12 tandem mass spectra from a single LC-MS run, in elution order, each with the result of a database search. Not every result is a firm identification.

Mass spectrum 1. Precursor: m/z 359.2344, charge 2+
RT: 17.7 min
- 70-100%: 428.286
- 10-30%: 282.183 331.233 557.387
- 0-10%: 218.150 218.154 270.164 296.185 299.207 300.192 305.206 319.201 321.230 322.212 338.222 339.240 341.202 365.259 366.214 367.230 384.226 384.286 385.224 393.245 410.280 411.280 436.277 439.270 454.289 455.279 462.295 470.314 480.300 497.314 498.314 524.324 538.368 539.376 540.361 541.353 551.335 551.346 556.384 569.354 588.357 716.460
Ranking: {"GTKPLAK via the M+3 peak": "90%"}
Explained peaks: y2 at 218.15, internal PLA at 282.18, y3 at 331.23, internal KPL at 339.24, b4-H2O at 366.21, b4 at 384.23, y4-H2O at 410.28, y4 at 428.29, b5 at 497.31, y5 at 556.38, y5 iso1 at 557.39

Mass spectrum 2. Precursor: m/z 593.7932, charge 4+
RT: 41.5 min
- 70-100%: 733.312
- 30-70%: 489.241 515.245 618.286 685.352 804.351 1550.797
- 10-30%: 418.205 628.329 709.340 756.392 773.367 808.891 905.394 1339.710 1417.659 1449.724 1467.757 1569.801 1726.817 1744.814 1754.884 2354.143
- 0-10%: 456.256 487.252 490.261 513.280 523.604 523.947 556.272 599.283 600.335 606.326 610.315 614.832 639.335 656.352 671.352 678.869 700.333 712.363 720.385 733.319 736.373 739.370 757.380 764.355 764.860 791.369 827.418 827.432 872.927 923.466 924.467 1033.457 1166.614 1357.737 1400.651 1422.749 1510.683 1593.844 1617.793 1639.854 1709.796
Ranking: {"KADEALGAAQK[Carbamidomethyl]AQQTADEANER": "75%", "anything else": "25%"}
Explained peaks: y3 at 418.21, internal AAQK[Carbamidomethyl] at 456.26, a5 at 487.25, y4 at 489.24, internal QK[Carbamidomethyl]AQ at 513.28, b5 at 515.25, b15+++ at 523.60, a6 at 600.34, b12++ at 606.33, b6-H2O at 610.32, y5 at 618.29, b6 at 628.33, b7 at 685.35, y12-H2O++ at 700.33, y12++ at 709.34, y6 at 733.31, b8-NH3 at 739.37, b8 at 756.39, y13-H2O++ at 764.36, y13-NH3++ at 764.86, y13++ at 773.37, y7 at 804.35, y14++ at 808.89, b9 at 827.43, y16++ at 872.93, y8 at 905.39, y9 at 1033.46, b13 at 1339.71, y12-NH3 at 1400.65, y12 at 1417.66, b14-H2O at 1449.72, b14 at 1467.76, b15-H2O at 1550.80, b16 at 1639.85, y16-H2O at 1726.82, y16 at 1744.81, b17 at 1754.88

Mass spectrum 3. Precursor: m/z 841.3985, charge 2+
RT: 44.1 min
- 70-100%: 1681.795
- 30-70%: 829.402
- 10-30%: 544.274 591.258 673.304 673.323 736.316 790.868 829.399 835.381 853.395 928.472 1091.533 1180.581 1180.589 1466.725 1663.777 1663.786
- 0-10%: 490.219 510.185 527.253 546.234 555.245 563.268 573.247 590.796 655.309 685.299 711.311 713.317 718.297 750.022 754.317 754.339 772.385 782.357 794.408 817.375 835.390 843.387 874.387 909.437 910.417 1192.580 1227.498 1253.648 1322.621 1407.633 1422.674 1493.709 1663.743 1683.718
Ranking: {"STATETYVGVEPDANK": "99%"}
Explained peaks: b5 at 490.22, y5-NH3 at 527.25, y5 at 544.27, a6 at 563.27, b6-H2O at 573.25, b6 at 591.26, y6-H2O at 655.31, y6 at 673.32, b7-H2O at 736.32, b7 at 754.32, y7 at 772.39, y8 at 829.40, b8-H2O at 835.38, b8 at 853.40, b9 at 910.42, y9 at 928.47, y10 at 1091.53, y11 at 1192.58, y13 at 1422.67, y14 at 1493.71, parent at 1681.80

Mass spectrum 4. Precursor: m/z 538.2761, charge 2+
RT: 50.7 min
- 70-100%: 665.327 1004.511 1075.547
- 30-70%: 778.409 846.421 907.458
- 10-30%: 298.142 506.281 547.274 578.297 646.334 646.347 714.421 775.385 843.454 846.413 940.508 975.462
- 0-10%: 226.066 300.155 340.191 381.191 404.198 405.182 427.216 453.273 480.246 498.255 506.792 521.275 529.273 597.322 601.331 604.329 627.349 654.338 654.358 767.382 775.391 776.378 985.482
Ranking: {"APELSGVQM[Oxidation]K": "99%"}
Explained peaks: b3 at 298.14, y7-NH3++ at 381.19, y3-H2O at 404.20, y3-NH3 at 405.18, internal PELS at 427.22, b5-H2O at 480.25, b5 at 498.26, y4 at 521.28, parent-H2O++ at 529.27, y5 at 578.30, y6-CH4SO at 601.33, b7 at 654.34, y6 at 665.33, y7 at 778.41, y8-CH4SO at 843.45, y8 at 907.46, y9-CH4SO at 940.51, y9 at 1004.51, parent at 1075.55

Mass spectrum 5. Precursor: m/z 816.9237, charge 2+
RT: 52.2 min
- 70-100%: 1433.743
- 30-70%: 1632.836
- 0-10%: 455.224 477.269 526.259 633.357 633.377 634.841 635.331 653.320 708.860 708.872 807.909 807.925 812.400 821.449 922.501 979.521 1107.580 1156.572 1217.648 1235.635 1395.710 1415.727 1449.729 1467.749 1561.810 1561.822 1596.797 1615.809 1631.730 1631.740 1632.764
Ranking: {"AQPTQQGTSTRPTIF": "99%"}
Explained peaks: internal QPTQ at 455.22, y4 at 477.27, b5 at 526.26, y5 at 633.38, y13-NH3++ at 708.86, parent-H2O++ at 807.91, b8 at 812.40, y7 at 821.45, y8 at 922.50, y9 at 979.52, y10 at 1107.58, b11 at 1156.57, y11-H2O at 1217.65, y11 at 1235.64, y13-H2O at 1415.73, y13 at 1433.74, b14-H2O at 1449.73, b14 at 1467.75, y14 at 1561.81, parent at 1632.84

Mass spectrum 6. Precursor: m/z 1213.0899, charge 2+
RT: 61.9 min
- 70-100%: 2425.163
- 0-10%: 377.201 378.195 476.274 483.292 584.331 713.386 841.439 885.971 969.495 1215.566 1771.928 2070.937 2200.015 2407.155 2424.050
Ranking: {"ILQAGTEQGAFGDNNASQFVTEK": "90%"}
Explained peaks: y3 at 377.20, y4 at 476.27, b5 at 483.29, b6 at 584.33, b7 at 713.39, b8 at 841.44, b10 at 969.50, y20 at 2070.94, parent at 2425.16

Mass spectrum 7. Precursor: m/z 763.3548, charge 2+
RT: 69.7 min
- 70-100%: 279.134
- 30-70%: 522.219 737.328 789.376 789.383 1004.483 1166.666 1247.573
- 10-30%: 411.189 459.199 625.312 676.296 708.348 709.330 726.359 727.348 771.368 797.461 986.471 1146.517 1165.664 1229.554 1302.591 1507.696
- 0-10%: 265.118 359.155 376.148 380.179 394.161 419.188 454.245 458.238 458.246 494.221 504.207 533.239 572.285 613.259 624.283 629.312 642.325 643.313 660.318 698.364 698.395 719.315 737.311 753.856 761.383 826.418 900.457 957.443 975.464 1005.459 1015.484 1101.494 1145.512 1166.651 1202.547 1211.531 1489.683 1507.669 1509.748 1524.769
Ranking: {"YTEQPGIWNGTPY": "99%"}
Explained peaks: b2 at 265.12, y2 at 279.13, internal TEQ at 359.16, b3-H2O at 376.15, y3 at 380.18, b3 at 394.16, y4-H2O at 419.19, internal PGIW at 454.25, internal WNGT at 459.20, a4 at 494.22, b4-H2O at 504.21, b4 at 522.22, y5-H2O at 533.24, internal PGIWNG at 625.31, b6 at 676.30, y6-H2O at 719.32, y6 at 737.33, a7 at 761.38, b7-H2O at 771.37, b7 at 789.38, b8-H2O at 957.44, b8 at 975.46, y9-H2O at 986.47, y9 at 1004.48, b10 at 1146.52, b11-H2O at 1229.55, b11 at 1247.57

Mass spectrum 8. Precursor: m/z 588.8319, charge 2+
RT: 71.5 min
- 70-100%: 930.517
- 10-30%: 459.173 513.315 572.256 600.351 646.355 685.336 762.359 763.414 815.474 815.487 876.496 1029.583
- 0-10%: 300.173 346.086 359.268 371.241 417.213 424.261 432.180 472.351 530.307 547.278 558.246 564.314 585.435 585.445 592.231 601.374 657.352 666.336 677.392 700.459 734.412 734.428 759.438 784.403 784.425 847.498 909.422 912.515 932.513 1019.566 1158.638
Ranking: {"FVDDDILIVK": "99%"}
Explained peaks: internal DDD at 346.09, y3 at 359.27, internal DDDI at 459.17, y4 at 472.35, y5 at 585.44, b5 at 592.23, y6 at 700.46, y7 at 815.49, y8-H2O at 912.52, y8 at 930.52, y9 at 1029.58

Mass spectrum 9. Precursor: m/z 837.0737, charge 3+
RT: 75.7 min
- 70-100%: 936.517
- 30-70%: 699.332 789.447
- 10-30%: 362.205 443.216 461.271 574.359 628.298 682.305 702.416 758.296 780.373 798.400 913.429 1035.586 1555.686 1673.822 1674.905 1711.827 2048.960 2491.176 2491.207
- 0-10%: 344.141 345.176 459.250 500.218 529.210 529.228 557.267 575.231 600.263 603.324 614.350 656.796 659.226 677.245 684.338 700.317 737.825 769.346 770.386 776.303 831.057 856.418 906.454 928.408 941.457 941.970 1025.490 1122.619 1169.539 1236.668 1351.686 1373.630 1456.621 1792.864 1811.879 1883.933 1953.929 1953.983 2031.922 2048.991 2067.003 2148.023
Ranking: {"VEDVNAAVDGSTDGGSVFSQLVQSK": "99%"}
Explained peaks: b3 at 344.14, y3-NH3 at 345.18, y3 at 362.21, b4 at 443.22, y4 at 461.27, b5 at 557.27, y5 at 574.36, b6 at 628.30, b7-NH3 at 682.31, b7 at 699.33, y6 at 702.42, y15++ at 770.39, y7 at 789.45, b8 at 798.40, parent-H2O+++ at 831.06, y17++ at 856.42, b9 at 913.43, y8 at 936.52, y19++ at 941.46, y21-NH3++ at 1025.49, y9 at 1035.59, y10 at 1122.62, y12 at 1236.67, y13 at 1351.69, b16-H2O at 1456.62, b17-H2O at 1555.69, y17 at 1711.83, y18-H2O at 1792.86, b21-NH3 at 2031.92, b21 at 2048.96, y21-H2O at 2048.99, y21 at 2067.00, b22 at 2148.02

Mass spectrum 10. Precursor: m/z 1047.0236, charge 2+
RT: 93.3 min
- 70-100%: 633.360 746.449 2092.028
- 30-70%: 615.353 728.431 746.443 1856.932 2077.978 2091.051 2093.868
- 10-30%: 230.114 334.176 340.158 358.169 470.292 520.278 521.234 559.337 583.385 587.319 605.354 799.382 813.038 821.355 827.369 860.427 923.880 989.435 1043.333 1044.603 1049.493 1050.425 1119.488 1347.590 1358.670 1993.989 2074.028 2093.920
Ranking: {"LYGISVLPTVNDGGWYQPN": "90%"}
Explained peaks: y2 at 230.11, b3 at 334.18, y3-H2O at 340.16, y3 at 358.17, y4 at 521.23, b6-H2O at 615.35, b6 at 633.36, b7-H2O at 728.43, b7 at 746.44, y7 at 821.36, y9 at 1050.43, y12 at 1347.59

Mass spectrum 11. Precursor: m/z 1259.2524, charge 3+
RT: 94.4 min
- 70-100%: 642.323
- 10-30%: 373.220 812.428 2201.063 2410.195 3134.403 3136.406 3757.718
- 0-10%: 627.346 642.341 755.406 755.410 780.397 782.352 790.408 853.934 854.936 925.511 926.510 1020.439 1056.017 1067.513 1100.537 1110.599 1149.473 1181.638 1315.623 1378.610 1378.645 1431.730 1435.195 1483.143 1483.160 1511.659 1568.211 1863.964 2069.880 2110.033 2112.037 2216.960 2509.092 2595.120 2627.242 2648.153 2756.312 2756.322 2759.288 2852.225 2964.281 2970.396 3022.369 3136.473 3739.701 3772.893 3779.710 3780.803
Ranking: {"IDEN[Ammonia-loss]GYMTIEGC[Carbamidomethyl]PISSYGVFQYSAGQLGLPGDPTR": "35%", "anything else": "65%"}
Explained peaks: y3 at 373.22, y6 at 642.32, y7 at 755.41, y15++ at 780.40, y8 at 812.43, y16++ at 853.93, y9 at 925.51, b9 at 1020.44, y21++ at 1100.54, y11 at 1110.60, b10 at 1149.47, y12 at 1181.64, y26++ at 1378.65, y14 at 1431.73, y27++ at 1435.20, b19 at 2069.88, b20 at 2216.96, y23 at 2410.20, b23 at 2595.12, y25 at 2627.24, b24-H2O at 2648.15, y26 at 2756.31, b27 at 2964.28, y28 at 2970.40, b29 at 3134.40

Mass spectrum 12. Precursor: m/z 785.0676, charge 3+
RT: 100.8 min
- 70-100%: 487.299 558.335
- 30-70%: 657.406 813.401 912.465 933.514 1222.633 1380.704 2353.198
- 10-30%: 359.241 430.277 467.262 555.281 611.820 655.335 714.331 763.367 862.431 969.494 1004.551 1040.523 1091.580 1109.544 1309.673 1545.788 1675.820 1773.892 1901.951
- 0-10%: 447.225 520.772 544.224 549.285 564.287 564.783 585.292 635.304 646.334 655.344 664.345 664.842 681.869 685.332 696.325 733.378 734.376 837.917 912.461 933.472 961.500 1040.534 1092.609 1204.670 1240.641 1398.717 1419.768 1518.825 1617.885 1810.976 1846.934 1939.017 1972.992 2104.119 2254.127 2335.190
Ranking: no confident match

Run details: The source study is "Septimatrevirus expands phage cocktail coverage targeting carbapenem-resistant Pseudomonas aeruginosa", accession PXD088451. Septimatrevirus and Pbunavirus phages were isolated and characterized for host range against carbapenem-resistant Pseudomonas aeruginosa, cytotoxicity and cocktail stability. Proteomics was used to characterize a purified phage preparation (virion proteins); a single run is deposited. The protein sample was treated with trypsin for digestion. Spectra were acquired on timsTOF HT.